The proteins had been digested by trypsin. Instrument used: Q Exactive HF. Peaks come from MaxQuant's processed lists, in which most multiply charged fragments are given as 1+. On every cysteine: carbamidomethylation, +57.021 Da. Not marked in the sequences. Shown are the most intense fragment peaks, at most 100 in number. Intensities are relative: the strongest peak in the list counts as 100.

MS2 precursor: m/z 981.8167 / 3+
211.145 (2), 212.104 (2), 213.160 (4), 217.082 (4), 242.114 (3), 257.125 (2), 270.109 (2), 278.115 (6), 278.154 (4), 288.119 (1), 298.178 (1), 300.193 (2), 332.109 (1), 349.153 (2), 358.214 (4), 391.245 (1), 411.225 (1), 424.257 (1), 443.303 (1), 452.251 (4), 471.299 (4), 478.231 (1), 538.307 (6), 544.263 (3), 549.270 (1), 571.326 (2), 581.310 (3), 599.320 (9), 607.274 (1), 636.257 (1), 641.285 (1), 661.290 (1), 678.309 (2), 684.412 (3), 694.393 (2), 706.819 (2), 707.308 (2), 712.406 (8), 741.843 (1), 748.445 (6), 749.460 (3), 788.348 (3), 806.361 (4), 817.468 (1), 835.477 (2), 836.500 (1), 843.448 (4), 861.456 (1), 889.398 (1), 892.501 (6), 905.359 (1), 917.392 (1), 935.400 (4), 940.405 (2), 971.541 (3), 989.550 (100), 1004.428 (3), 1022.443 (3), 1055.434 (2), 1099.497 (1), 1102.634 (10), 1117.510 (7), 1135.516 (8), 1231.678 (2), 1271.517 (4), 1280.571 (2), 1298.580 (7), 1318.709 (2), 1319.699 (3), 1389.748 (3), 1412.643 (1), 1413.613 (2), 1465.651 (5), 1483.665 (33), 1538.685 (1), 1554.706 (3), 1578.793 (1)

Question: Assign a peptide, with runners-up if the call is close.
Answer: VLSEDN[+0.9840]FESLYNAAASEIPGSPIFIMK
Confidence: 95%
Not ruled out: none in contention

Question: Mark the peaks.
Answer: 211.145 (int(IP)) | 213.160 (b2) | 217.082 (int(SE)) | 242.114 (int(PGS)) | 257.125 (int(NAA)) | 270.109 (int(ASE-18)) | 278.115 (int(YN)) | 278.154 (y2) | 288.119 (int(ASE)) | 298.178 (int(SPI)) | 300.193 (b3) | 332.109 (int(SED)) | 349.153 (int(YNA)) | 358.214 (int(PIF)) | 411.225 (b4-18) | 452.251 (int(PGSPI)) | 471.299 (int(PIFI)) | 478.231 (int(SLYN)) | 538.307 (y4) | 544.263 (b5) | 599.320 (int(PGSPIF)) | 641.285 (b6-18) | 748.445 (y6) | 788.348 (b7-18) | 806.361 (b7) | 817.468 (y7-18) | 835.477 (y7) | 892.501 (y8) | 917.392 (b8-18) | 935.400 (b8) | 971.541 (y9-18) | 989.550 (y9) | 1004.428 (b9-18) | 1022.443 (b9) | 1102.634 (y10) | 1117.510 (b10-18) | 1135.516 (b10) | 1231.678 (y11) | 1280.571 (b11-18) | 1298.580 (b11) | 1318.709 (y12) | 1389.748 (y13) | 1465.651 (b13-18) | 1483.665 (b13) | 1554.706 (b14)

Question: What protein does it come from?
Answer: Biotin carboxylase (SMACR_09567, A0A8S8ZG96), residues 257 to 283.

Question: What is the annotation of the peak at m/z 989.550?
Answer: m/z 989.550 corresponds to y9, i.e. the last 9 residues (PGSPIFIMK), charge 1+.